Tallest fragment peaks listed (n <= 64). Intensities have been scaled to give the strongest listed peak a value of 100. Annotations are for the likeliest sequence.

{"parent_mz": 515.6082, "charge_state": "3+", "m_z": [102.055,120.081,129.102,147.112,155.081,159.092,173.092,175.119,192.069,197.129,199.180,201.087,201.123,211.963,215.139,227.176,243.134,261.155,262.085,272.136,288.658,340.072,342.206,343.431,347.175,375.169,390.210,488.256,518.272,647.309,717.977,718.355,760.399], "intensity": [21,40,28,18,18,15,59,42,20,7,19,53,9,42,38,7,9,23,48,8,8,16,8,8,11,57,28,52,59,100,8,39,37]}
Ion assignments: y1 +R = 175.119 | y3 +TN = 390.210 | y4 +Q = 518.272 | y5 +E = 647.309 | y6 +I = 760.399 | b2 +M[+15.9949]N = 262.085 | b3 +L = 375.169 | b4 +I = 488.256 | y2-NH3 = 272.136 | a3 = 347.175 | internal LI-CO = 199.180 | internal TV = 201.123 | internal IE-CO = 215.139 | internal LI = 227.176 | internal IE = 243.134 | internal VIE = 342.206 | immonium E = 102.055
Call: M[+15.9949]NLIPTVIEQTNR
Reliability: confident
Formula: C65H113N19O22S | Calculated monoisotopic mass: 1543.8028 Da | Precursor mass error: -0.0 ppm | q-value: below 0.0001 | Protein: ATP-dependent Clp protease proteolytic subunit (clpP, P80244) | Protein positions: 1-13 | Species: Bacillus subtilis | Neutral mass: 1543.803 Da | Order not shown by the fragments: M1-N2, P5-V7, T11-N12

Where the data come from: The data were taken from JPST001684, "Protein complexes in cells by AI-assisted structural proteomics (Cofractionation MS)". Organism of origin: Bacillus subtilis subsp. subtilis str. 168. The peptides result from digestion with trypsin. The instrument in this experiment was Q Exactive.